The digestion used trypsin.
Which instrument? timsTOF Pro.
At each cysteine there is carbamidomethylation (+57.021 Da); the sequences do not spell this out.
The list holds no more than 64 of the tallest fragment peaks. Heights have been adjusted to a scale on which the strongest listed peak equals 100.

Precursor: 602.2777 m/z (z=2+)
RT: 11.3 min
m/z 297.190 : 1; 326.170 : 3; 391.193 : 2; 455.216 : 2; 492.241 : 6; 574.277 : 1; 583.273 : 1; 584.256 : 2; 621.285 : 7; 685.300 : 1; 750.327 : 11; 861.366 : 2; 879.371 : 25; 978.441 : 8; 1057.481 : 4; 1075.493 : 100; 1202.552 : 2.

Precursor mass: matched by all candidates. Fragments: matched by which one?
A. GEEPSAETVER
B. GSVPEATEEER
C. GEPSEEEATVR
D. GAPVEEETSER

It is D, GAPVEEETSER. Matched b and y ions: 0 for A, 0 for B, 0 for C and 8 for D.

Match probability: 0.99
Fragment assignments:
326.170 int PVE
391.193 y3
455.216 int PVEE
492.241 y4
583.273 b6
584.256 int PVEEE
621.285 y5
685.300 int PVEEET
750.327 y6
861.366 y7-H2O
879.371 y7
978.441 y8
1057.481 y9-H2O
1075.493 y9